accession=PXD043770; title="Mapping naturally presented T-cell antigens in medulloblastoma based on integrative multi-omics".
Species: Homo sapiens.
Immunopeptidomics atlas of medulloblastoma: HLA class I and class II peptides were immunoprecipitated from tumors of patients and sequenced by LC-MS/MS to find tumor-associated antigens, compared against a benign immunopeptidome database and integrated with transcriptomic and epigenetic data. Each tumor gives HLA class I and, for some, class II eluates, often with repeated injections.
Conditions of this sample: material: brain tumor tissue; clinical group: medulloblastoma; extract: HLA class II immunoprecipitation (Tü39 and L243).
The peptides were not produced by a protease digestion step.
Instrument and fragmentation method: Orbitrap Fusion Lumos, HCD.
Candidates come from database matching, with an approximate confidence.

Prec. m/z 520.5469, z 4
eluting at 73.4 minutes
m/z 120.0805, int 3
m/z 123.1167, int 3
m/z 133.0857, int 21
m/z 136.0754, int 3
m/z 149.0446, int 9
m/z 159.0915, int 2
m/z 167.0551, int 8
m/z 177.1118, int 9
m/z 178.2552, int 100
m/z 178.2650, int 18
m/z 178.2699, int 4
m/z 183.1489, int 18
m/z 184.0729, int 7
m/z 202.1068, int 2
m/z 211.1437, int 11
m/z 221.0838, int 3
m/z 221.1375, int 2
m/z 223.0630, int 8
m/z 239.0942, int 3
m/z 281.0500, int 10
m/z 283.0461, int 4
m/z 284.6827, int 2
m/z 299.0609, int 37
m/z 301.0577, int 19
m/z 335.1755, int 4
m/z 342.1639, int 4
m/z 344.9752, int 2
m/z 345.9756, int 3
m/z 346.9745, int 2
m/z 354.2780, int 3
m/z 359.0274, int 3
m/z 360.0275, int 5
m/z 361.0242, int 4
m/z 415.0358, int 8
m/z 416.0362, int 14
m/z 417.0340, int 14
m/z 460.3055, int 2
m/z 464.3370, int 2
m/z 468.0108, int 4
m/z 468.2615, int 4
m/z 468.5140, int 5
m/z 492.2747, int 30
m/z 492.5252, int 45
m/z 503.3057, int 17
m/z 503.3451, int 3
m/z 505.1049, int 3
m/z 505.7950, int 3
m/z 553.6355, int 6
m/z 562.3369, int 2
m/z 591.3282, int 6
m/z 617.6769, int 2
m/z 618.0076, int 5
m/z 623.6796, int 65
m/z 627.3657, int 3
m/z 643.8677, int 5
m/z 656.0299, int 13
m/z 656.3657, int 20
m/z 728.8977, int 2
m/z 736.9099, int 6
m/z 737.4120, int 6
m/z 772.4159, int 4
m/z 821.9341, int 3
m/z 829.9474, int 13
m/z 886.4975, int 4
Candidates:
1) LPPLWWYIVTRPRERP	0.99
Modifications: none | Theoretical neutral mass: 2078.1578 Da | Source protein: NADH dehydrogenase [ubiquinone] 1 beta subcomplex subunit 9 (NDUFB9, Q9Y6M9) | Protein's organism: Homo sapiens | Residues whose order the peaks leave open: V9-P16
Assignments:
y14^3	623.68
y15^4 iso1	492.53
y15^4	492.27
y15^3 iso1	656.37
a2	183.15
y12^2	829.95
y15^3	656.03
b2	211.14
y12^3	553.64
y13^3	591.33
y11^2 iso1	737.41
y11^2	736.91
y14^4 iso2	468.51
y10^2	643.87
y14^4 iso1	468.26
y14^4	468.01
y13^2	886.50
y8^2	505.80
imm. Y	136.08
imm. W	159.09
y9^2	562.34